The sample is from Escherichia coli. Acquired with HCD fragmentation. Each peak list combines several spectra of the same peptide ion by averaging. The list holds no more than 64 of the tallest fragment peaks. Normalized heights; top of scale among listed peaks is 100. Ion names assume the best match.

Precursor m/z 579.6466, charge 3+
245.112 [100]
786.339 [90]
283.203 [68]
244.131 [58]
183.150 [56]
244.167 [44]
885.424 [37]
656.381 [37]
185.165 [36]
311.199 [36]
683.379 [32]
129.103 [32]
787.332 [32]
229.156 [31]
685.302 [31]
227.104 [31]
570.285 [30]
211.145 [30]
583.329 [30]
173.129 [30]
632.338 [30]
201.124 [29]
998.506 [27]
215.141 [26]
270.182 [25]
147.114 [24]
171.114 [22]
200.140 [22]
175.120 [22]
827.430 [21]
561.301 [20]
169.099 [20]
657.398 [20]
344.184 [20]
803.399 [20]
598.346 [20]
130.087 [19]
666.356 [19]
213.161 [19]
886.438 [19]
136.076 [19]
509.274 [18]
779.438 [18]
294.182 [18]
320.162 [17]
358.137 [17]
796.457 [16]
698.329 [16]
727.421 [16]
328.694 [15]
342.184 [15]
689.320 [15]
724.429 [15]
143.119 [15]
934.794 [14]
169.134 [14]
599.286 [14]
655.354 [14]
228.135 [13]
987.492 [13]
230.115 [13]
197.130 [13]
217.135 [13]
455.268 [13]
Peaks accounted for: y1-H2O 129.10, y1-NH3 130.09, y1 147.11, a2 185.17, b2 213.16, y2 294.18, y5 509.27, b5 570.29, b6-NH3 666.36, b6 683.38, b7-NH3 779.44, b7 796.46
First choice: VLNNEIILVTC[+15.9949]GSAFK 0.90
Modified residues: oxidation on C11
Monoisotopic mass: 1735.9179 Da
Matched intensity: 17%
Bond coverage: 7 of 15
Taxon: Escherichia coli
Order taken from the database: V1-L2, N3-E5, L8-C11, G12-A14